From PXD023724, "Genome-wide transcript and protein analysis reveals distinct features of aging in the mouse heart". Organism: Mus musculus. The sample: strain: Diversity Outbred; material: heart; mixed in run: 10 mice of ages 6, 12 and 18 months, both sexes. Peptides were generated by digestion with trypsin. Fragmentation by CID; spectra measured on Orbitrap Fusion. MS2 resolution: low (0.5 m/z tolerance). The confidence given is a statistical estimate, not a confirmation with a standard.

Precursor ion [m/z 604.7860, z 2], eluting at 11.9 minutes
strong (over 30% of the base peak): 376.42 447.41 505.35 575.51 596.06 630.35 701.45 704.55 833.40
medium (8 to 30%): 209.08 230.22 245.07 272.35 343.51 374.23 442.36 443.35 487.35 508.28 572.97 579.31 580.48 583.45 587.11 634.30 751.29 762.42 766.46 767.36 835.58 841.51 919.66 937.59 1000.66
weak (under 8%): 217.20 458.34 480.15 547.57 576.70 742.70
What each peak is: 376.42 [y1+], 447.41 [y2+], 575.51 [y3+], 704.55 [y4+], 835.58 [y5+], 547.57 [y7++], 245.07 [b2+], 374.23 [b3+], 505.35 [b4+], 634.30 [b5+], 762.42 [b6+], 833.40 [b7+], 487.35 [b4-H2O+], 217.20 [a2+], 596.06 [precursor-H2O++], 576.70 [y3+ iso1]
Proposed peptide: DEEMEQAK[+229.1629], almost certain
Modifications: a TMT 6/10/11-plex tag on K8
Elemental formula: C46[13C]4H82N11[15N]O20S
Precursor mass error: -1.6 ppm
Share of listed intensity explained: 57%
Neutral mass: 1207.557 Da